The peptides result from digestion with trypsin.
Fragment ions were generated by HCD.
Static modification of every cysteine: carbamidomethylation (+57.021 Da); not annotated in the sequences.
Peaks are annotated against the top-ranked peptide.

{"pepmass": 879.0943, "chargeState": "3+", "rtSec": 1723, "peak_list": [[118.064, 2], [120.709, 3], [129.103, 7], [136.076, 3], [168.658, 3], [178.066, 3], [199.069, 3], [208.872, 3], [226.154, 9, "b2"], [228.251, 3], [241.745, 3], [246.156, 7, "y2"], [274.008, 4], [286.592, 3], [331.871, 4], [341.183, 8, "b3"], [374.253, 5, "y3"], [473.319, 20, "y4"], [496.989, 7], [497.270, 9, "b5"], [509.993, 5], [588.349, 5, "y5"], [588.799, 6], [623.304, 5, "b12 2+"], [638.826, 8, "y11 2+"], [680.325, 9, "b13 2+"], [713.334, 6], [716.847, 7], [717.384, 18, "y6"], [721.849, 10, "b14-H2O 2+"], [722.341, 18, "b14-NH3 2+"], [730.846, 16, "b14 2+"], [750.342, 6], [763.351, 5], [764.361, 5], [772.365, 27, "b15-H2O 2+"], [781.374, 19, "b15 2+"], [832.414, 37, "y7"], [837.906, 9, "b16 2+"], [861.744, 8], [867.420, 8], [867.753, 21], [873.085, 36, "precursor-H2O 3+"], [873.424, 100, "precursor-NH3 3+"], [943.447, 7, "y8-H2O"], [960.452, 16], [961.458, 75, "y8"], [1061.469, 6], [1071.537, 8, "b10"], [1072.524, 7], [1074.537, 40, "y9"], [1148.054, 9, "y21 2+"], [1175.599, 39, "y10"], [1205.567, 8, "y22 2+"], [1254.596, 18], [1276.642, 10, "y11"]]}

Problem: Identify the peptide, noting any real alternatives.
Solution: KPDGVKESTESSNTTIEDEDVKAR (0.99)

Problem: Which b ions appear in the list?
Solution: b2, b3, b5, b10, b12, b13, b14, b15 and b16.

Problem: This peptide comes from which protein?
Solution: Calcium/calmodulin-dependent protein kinase type II subunit delta (CAMK2D, Q13557), residues 323 to 346.